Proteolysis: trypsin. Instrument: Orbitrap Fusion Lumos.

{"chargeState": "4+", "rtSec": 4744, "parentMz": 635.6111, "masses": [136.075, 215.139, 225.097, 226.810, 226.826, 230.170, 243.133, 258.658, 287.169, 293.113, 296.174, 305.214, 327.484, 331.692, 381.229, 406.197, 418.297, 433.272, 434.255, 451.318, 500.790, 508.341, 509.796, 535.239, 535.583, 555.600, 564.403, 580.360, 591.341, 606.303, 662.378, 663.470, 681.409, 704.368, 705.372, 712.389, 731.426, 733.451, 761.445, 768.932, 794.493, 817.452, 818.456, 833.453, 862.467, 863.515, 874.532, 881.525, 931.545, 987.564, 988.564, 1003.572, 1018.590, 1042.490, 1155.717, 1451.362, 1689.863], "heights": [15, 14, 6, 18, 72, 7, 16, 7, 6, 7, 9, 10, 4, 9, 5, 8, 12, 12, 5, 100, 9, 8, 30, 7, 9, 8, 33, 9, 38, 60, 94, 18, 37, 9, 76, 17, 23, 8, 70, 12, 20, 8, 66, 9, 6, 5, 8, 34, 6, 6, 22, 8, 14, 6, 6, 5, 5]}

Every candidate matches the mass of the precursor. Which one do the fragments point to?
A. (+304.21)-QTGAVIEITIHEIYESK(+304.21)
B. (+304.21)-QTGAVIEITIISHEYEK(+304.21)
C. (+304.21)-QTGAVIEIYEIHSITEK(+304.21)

Best fit: C
b and y ions with a match: 10 for A, 11 for B and 16 for C.

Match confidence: very strong, 99%
Ions assigned: imm(Y) at 136.075, internal-IT at 215.139, internal-HS at 225.097, internal-IE at 243.133, internal-YE at 293.113, tag ion at 305.214, internal-EIY at 406.197, b1 at 433.272, y1 at 451.318, y6-H2O++ at 500.790, y6++ at 509.796, internal-EIYE at 535.239, y2 at 580.360, b3 at 591.341, b4 at 662.378, y3 at 681.409, y9++ at 712.389, a5 at 733.451, b5 at 761.445, y10++ at 768.932, y4 at 794.493, y11++ at 833.453, y5-H2O at 863.515, b6 at 874.532, y5 at 881.525, b7 at 1003.572, y6 at 1018.590